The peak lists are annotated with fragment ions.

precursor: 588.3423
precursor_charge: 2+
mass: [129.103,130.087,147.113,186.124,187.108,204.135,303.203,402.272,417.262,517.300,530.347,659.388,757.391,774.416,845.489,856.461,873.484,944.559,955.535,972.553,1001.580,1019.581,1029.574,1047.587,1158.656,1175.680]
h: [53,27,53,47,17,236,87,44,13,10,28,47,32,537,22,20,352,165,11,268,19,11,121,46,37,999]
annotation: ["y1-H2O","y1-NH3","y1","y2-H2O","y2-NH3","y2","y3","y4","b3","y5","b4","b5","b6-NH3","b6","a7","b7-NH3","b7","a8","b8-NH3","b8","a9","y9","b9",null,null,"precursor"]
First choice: RLFLEDVVGK (almost certain)
Monoisotopic mass: 1174.6710 Da
Mass error: -0.8 ppm
Intensity explained: 97%
Backbone bonds with an ion: 8 of 9
Protein match: Piwi-like protein Siwi (LOC113497222, A0A7E5VWI4)
Taxon: Trichoplusia ni
Neutral mass: 1174.670 Da

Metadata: The study covers Spodoptera frugiperda and Trichoplusia ni. The peptides come from proteins digested with trypsin. Note that fragments of known charge are reported as if singly charged.